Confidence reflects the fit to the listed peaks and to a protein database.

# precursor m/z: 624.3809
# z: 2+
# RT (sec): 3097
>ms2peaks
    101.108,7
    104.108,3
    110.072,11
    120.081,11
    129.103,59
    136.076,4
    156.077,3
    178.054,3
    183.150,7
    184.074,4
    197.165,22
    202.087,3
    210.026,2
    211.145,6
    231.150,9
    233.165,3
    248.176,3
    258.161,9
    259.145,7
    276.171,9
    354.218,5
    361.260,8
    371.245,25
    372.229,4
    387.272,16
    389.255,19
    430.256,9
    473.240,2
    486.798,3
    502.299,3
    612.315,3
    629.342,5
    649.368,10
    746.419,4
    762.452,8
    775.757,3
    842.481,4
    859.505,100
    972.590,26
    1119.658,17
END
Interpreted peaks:
387.272 y3 +RVL
502.299 y4 +D
649.368 y5 +F
762.452 y6 +L
859.505 y7 +P
430.256 y7^2
972.590 y8 +L
486.798 y8^2
1119.658 y9 +F
276.171 b2 +KF
389.255 b3 +L
842.481 y7-17
258.161 b2-18
259.145 b2-17
371.245 b3-18
372.229 b3-17
101.108 a1
248.176 a2
361.260 a3
183.150 internal LP-28
211.145 internal LP
473.240 internal PLFD
629.342 internal PLFDR
120.081 immonium F
Proposed sequence: KFLPLFDRVL
How sure: 99%
Lower-ranked matches: none found
Chemical formula: C62H98N14O13 | Matched intensity: 69% | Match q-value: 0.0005 | Neutral mass: 1246.747 Da | Residues the ladder does not order: R8-L10

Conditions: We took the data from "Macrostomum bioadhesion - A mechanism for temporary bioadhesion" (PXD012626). This sample is of Macrostomum lignano origin. Sample conditions: strain: DV1; material: tail tissue; extract: deglycosylated. The digest was prepared with Lys-N. Instrument = Q Exactive; fragmentation = HCD.